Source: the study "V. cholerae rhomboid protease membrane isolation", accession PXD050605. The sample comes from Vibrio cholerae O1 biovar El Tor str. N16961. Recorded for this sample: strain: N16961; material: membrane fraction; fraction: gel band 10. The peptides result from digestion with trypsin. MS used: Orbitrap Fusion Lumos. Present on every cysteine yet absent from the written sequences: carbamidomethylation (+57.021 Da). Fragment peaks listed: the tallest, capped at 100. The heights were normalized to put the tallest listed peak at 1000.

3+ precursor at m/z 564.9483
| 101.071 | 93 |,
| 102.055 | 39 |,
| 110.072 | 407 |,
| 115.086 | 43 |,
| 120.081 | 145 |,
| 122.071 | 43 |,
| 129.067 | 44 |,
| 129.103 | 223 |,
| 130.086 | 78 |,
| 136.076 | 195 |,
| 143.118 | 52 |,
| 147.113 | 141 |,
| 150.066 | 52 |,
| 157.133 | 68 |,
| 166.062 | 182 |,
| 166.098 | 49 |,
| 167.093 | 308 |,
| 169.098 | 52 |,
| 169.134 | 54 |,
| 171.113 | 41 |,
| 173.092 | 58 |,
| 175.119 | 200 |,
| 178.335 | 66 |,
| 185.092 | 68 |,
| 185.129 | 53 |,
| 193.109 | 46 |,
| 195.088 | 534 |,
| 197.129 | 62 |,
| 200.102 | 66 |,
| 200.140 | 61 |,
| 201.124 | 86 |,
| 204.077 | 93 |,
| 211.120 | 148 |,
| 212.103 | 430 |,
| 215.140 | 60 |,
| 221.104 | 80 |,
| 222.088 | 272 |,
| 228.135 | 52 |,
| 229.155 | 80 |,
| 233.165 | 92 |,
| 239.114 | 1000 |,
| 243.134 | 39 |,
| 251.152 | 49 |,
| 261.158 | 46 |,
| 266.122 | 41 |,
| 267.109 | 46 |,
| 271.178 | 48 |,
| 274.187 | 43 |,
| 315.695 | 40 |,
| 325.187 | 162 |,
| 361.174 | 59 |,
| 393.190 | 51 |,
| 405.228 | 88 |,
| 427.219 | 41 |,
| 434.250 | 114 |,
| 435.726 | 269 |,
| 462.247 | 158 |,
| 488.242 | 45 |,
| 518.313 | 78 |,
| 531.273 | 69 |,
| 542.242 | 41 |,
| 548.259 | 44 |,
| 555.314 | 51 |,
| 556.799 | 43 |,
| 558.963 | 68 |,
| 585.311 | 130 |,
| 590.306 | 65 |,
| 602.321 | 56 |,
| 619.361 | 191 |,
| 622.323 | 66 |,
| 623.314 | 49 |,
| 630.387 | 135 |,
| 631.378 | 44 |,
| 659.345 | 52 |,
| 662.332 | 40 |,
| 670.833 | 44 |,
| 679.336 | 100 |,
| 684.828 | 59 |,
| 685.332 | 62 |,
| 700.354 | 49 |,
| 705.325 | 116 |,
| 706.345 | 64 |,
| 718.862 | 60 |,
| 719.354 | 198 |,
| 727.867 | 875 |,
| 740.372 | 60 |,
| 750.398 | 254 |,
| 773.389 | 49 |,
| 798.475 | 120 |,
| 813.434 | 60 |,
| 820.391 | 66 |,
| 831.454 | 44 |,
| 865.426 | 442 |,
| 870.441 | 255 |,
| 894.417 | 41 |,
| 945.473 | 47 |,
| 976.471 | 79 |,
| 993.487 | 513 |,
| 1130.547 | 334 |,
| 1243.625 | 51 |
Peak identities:
101.071	imm Q
110.072	imm H
175.119	y1
197.129	internal TL-H2O
200.140	internal NI-CO
211.120	a2
212.103	internal PN
215.140	internal TL
221.104	b2-H2O
228.135	internal NI
239.114	b2
251.152	internal IH
274.187	y2
325.187	internal PNI
405.228	y3
462.247	internal HPNI
488.242	y8-H2O 2+
518.313	y4
590.306	internal PNIHQ
619.361	y5
622.323	y10 2+
670.833	y11-NH3 2+
679.336	y11 2+
700.354	b6
718.862	y12-H2O 2+
719.354	y12-NH3 2+
727.867	y12 2+
750.398	y6
865.426	y7
993.487	y8
1130.547	y9
1243.625	y10
Assignment: THPNIHQDMTLMVR
Posterior probability: 99%
Alternatives: none
Modified residues: none
Elemental formula: C71H117N23O21S2
Share of listed intensity explained: 52%
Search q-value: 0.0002
Source protein: Mechanosensing system component YbdG (VC_0265, Q9KV91)
Location: 338-351
Protein's organism: Vibrio cholerae
Residues whose order the peaks leave open: T1-H2